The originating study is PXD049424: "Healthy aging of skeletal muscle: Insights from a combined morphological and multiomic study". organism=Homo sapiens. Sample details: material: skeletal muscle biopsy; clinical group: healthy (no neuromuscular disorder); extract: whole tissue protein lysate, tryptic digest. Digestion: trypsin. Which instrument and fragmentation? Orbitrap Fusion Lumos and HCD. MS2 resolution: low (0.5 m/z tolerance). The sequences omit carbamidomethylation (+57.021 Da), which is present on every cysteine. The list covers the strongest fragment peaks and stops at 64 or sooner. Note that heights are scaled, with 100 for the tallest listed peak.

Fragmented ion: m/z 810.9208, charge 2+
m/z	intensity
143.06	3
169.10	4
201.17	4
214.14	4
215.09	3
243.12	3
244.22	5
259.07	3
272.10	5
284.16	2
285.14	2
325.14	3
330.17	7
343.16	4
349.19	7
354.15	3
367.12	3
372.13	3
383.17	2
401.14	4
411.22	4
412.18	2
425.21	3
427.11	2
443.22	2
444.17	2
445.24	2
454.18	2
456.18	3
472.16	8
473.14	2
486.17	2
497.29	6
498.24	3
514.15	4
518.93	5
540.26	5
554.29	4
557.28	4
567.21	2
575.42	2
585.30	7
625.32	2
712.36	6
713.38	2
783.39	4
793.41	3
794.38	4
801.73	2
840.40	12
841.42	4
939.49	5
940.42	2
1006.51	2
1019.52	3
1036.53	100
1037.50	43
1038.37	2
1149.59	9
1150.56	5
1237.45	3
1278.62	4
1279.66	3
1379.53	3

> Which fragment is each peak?
m/z 272.10: y2 +PR
m/z 497.29: y4 +PQ
m/z 554.29: y5 +G
m/z 625.32: y6 +A
m/z 712.36: y7 +S
m/z 783.39: y8 +A
m/z 840.40: y9 +G
m/z 939.49: y10 +V
m/z 1036.53: y11 +P
m/z 1149.59: y12 +L
m/z 575.42: y12^2
m/z 1278.62: y13 +E
m/z 143.06: b2 +AA
m/z 214.14: b3 +A
m/z 343.16: b4 +E
m/z 472.16: b5 +E
m/z 585.30: b6 +L
m/z 1019.52: y11-17
m/z 325.14: b4-18
m/z 454.18: b5-18
m/z 567.21: b6-18
m/z 557.28: a6
m/z 473.14: b5 iso1
m/z 713.38: y7 iso1
m/z 841.42: y9 iso1
m/z 940.42: y10 iso1
m/z 1037.50: y11 iso1
m/z 1150.56: y12 iso1
m/z 1279.66: y13 iso1

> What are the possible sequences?
AAAEELPVGASAGPQPR
Conf.: near certain, 99%
Could also be: none

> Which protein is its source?
Beta-taxilin (TXLNB, Q8N3L3), residues 657 to 673.

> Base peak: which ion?
m/z 1036.53: y11, the last 11 residues (PVGASAGPQPR), charge 1+.